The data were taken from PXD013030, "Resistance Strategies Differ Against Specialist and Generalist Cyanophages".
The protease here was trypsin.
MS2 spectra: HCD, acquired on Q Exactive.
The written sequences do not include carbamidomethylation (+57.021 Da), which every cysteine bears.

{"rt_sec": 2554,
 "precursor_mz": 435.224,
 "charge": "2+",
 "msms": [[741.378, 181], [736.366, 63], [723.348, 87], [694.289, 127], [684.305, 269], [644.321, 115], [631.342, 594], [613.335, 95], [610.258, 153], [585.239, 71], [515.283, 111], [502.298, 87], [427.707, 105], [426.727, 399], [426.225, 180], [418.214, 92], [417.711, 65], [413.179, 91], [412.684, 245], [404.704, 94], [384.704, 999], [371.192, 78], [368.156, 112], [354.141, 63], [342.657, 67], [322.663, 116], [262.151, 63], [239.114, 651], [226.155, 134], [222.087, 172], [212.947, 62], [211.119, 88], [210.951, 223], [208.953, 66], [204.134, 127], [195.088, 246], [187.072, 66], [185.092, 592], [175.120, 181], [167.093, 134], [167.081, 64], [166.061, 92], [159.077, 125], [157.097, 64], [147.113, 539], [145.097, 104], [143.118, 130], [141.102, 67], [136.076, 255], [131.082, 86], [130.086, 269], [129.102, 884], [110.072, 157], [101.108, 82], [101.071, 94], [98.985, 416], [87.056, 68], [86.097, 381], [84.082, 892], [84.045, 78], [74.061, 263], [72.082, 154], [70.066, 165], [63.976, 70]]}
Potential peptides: {"THEQNLK": 0.90}
Monoisotopic mass: 868.4403 Da
Explained intensity: 52%
Bonds covered: 5 of 6
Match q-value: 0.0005
Annotation: 147.113 is y1, 502.298 is y4, 631.342 is y5, 384.704 is y6++, 239.114 is b2, 368.156 is b3, 610.258 is b5, 723.348 is b6, 129.102 is y1-H2O, 130.086 is y1-NH3, 613.335 is y5-H2O, 74.061 is a1, 211.119 is a2, 426.225 is prec-H2O++, 84.045 is E-H2O immonium, 84.082 is K-NH3 immonium, 86.097 is L/I immonium, 87.056 is N immonium, 101.071 is Q immonium, 101.108 is K immonium, 110.072 is H immonium